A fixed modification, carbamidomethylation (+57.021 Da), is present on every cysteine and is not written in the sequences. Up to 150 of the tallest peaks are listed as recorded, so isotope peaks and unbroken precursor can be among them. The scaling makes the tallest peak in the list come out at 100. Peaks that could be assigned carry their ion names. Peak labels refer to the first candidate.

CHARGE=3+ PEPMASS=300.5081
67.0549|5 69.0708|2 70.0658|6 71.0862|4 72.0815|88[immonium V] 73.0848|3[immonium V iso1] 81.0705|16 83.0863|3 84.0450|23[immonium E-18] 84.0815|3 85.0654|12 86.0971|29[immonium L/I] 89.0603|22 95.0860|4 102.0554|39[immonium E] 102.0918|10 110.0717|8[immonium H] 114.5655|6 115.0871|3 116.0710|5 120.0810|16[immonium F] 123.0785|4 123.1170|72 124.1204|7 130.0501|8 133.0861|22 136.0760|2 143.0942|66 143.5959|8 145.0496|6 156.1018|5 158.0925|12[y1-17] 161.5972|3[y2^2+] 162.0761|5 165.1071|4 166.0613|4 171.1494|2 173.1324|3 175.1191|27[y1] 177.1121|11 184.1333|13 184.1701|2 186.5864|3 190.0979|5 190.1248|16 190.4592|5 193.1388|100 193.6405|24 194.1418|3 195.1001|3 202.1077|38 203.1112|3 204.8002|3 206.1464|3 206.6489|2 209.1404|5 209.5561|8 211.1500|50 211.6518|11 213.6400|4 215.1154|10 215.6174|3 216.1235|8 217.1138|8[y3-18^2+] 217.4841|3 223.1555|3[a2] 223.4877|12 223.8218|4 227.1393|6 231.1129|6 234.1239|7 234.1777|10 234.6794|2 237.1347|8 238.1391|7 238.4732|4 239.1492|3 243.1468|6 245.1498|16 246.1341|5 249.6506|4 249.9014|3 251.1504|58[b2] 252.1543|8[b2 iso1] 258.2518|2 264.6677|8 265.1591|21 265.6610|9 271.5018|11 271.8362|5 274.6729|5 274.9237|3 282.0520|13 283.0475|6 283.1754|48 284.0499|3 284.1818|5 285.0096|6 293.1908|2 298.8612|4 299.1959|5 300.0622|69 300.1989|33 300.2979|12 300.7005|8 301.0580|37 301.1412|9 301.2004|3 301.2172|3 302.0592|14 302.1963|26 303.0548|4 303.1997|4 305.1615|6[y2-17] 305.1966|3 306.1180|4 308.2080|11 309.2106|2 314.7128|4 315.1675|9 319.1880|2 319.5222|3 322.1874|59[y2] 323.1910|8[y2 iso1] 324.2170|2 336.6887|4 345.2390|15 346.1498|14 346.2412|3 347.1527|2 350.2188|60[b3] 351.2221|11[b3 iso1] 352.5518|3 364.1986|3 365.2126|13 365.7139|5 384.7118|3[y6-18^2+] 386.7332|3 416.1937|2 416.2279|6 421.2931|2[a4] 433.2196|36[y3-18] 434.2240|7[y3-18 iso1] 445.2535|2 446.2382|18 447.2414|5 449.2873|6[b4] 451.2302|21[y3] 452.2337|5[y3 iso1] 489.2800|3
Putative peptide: LHVVEFR (confident, 98%)
Matched intensity: 30%
Bond coverage: 5 of 6
Protein match: NAD-reducing hydrogenase HoxS subunit beta (hoxH, P22320)
Position in protein: 34-40
Taxon: Cupriavidus necator
Neutral mass: 898.502 Da

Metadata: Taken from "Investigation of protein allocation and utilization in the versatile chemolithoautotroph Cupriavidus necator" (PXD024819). Species: Cupriavidus necator H16. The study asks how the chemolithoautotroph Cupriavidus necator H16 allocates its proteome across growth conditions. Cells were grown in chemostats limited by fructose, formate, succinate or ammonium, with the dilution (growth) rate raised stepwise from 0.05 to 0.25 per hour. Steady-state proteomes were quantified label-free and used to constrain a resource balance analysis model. Sample details: strain: H16 (DSM 428); genome: GCA_000009285.2; material: whole cells; setting: chemostat steady state; medium: minimal medium, ammonium limitation (fructose carbon source); dilution rate: 0.25 per hour. For digestion, trypsin was used. Spectra were recorded on Q Exactive HF using HCD fragmentation.